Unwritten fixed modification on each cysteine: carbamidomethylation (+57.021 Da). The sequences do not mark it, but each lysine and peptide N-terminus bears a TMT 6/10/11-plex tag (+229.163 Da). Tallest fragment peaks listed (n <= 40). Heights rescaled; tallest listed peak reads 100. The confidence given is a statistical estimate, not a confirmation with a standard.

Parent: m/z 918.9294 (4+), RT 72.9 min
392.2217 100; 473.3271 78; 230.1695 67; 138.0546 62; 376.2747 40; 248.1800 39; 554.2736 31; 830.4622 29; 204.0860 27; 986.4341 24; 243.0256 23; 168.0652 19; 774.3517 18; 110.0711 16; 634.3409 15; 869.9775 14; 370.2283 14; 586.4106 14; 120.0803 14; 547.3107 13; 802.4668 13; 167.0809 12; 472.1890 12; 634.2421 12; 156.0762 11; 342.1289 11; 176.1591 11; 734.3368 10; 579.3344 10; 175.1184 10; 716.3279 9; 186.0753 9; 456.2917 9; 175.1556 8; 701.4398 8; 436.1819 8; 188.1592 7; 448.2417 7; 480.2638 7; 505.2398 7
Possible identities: unknown
Measured neutral mass: 3671.688 Da

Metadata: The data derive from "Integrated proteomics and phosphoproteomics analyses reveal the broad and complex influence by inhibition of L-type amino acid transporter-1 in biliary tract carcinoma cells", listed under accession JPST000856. The biological material was derived from Homo sapiens. Recorded for this sample: strain: KKU-100; material: biliary tract cancer cells; extract: IMAC phosphopeptide enrichment. The digestion used trypsin. The experiment used Q Exactive as its mass spectrometer.